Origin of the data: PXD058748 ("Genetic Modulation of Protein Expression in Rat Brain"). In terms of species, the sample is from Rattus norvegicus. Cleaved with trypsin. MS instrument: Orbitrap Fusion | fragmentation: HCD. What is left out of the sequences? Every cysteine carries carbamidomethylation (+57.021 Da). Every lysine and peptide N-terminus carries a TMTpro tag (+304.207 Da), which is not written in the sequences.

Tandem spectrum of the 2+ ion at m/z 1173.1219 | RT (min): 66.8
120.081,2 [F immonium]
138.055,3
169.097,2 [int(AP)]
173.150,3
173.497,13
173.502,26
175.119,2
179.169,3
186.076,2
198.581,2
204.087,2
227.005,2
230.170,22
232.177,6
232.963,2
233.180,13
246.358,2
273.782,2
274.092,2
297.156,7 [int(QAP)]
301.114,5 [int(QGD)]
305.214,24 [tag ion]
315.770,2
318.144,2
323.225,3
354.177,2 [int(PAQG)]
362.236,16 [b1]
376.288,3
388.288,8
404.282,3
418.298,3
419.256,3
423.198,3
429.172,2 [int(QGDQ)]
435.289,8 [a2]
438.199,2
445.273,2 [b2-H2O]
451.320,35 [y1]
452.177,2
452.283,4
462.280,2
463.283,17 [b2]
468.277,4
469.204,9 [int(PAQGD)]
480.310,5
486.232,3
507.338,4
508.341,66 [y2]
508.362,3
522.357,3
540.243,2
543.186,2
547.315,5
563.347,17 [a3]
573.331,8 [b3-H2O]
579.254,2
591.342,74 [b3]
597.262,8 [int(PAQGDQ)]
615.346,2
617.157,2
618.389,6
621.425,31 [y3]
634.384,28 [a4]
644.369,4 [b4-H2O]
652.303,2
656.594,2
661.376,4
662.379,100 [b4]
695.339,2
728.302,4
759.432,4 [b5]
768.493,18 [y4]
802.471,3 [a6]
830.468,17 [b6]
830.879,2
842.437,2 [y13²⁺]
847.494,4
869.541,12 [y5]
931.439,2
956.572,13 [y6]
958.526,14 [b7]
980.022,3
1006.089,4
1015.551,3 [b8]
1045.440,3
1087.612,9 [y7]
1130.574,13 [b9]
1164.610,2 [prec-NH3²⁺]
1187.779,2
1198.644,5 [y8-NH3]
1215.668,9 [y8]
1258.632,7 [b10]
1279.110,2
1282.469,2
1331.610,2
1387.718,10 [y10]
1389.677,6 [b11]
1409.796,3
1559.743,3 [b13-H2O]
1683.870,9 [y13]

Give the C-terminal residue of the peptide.
It is lysine (K).

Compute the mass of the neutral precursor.
2344.229 Da, the result of (m/z minus 1.00728) times 2.

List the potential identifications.
GTQAPAQGDQMSTFLGK
Posterior probability: 0.99
Close rivals: -

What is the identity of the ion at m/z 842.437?
You are looking at y13²⁺ at m/z 842.437, which corresponds to the last 13 residues (PAQGDQMSTFLGK), charge 2+.